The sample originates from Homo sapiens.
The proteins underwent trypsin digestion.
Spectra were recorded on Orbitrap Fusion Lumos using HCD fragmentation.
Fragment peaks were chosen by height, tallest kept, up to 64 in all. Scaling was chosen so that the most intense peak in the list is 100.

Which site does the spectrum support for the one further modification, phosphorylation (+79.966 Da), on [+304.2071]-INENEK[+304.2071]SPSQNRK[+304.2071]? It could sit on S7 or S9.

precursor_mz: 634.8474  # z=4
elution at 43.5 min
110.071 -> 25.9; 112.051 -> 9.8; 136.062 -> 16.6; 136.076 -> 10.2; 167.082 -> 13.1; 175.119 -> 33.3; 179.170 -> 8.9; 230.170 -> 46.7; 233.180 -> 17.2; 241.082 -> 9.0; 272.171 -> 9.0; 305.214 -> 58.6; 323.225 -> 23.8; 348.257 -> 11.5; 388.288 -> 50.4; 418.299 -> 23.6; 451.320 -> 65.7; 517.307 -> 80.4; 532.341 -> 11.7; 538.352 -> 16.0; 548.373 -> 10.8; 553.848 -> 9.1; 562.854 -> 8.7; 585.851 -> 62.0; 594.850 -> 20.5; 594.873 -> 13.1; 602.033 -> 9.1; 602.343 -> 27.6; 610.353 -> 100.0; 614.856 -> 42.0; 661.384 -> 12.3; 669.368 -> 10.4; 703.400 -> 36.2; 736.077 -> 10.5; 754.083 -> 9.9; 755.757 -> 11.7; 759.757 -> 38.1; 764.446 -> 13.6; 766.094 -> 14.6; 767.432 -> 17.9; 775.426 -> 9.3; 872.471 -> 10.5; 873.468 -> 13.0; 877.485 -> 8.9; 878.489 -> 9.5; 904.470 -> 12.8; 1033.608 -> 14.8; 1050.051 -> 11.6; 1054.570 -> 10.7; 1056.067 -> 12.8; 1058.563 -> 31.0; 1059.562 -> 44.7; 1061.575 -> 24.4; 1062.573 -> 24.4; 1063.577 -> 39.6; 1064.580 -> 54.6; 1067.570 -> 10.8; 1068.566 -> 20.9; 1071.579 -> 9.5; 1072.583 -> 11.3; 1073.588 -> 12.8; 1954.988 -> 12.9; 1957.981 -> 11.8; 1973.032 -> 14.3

For y6²⁺ at 517.307 and y6 at 1033.608, S7 gives a match and placement on S9 gives none. The modification resides on S7; written in full, [+304.2071]-INENEK[+304.2071]S[+79.9663]PSQNRK[+304.2071].

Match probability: 0.99
Ion assignments:
- tag ion, 305.214
- b1, 418.299
- y1, 451.320
- y6²⁺, 517.307
- b2, 532.341
- precursor-H3PO4⁴⁺, 610.353
- b3, 661.384
- b7-H3PO4²⁺, 703.400
- b4, 775.426
- y9-H2O²⁺, 872.471
- b5, 904.470
- y6, 1033.608